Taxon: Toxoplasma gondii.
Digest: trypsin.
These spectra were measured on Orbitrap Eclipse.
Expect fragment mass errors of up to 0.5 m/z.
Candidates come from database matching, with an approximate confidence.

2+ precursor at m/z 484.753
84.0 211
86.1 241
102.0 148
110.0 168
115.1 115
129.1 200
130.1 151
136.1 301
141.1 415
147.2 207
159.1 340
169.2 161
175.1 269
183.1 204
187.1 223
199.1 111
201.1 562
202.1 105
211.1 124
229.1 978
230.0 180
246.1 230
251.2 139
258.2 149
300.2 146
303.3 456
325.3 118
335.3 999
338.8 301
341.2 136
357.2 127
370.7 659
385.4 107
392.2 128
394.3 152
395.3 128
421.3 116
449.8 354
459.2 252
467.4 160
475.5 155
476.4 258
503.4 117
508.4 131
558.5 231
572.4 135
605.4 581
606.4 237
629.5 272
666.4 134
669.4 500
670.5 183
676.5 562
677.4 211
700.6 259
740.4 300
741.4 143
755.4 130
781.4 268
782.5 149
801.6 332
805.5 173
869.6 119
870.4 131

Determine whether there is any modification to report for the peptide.
Yes, the peptide has oxidation on M7.

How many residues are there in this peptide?
Number of residues: 8.

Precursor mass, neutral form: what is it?
967.491 Da, where the mass equals 2 times (m/z − 1.00728).

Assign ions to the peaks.
* 86.1 = imm(L/I)
* 110.0 = imm(H)
* 175.1 = y1
* 201.1 = a2
* 211.1 = b2-H2O
* 229.1 = b2
* 300.2 = b3
* 335.3 = y5^2
* 370.7 = y6^2
* 459.2 = y3
* 572.4 = y4
* 669.4 = y5
* 670.5 = y5 iso1
* 740.4 = y6
* 741.4 = y6 iso1

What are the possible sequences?
VEAPLHM[+15.9949]R [near certain]

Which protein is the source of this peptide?
Uncharacterized protein (TGME49_211030, A0A125YG59), residues 38 to 45.